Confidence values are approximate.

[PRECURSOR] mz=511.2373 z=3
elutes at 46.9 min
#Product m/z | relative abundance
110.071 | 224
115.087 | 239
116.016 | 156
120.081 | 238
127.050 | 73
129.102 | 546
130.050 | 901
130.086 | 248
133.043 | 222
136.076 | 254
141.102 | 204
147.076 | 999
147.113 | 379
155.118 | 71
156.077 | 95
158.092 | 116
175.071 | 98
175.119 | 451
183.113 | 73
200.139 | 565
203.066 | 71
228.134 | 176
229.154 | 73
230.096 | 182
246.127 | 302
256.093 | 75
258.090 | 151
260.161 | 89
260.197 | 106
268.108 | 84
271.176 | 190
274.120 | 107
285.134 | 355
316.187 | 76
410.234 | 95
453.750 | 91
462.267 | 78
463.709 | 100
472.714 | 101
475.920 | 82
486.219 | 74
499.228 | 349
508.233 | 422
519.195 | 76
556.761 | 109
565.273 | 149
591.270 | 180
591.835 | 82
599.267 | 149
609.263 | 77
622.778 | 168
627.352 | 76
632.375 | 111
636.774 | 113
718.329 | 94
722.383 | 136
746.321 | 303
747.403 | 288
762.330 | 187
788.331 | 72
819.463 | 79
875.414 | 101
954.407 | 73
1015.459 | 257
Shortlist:
1) NIEDHHPTAPC(cam)IQ - 0.99
Modifications: carbamidomethylation on C11; Formula: C64H98N20O22S; Calculated mass: 1530.6885 Da; Matched intensity: 42%; Backbone bonds with an ion: 8 of 12; Protein: Phospholipid-transporting ATPase IB (ATP8A2, C7EXK4); Position in protein: 446-458; Observed mass: 1530.690 Da
Peak identities:
* 110.071 = immonium H
* 130.050 = y1-NH3
* 133.043 = immonium C(cam)
* 147.076 = y1
* 200.139 = a2
* 228.134 = b2
* 260.161 = y2
* 463.709 = b8-H2O 2+
* 472.714 = b8 2+
* 499.228 = b9-H2O 2+
* 508.233 = b9 2+
* 519.195 = int. EDHH
* 556.761 = b10 2+
* 609.263 = b5
* 636.774 = b11 2+
* 718.329 = a6
* 746.321 = b6
* 1015.459 = b9

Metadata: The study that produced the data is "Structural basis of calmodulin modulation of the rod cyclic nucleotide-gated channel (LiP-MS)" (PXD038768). The sample was obtained from Bos taurus. The sample: material: rod outer segment membranes. Protein cleavage by trypsin. Instrument: Orbitrap Exploris 480 (fragmentation by HCD).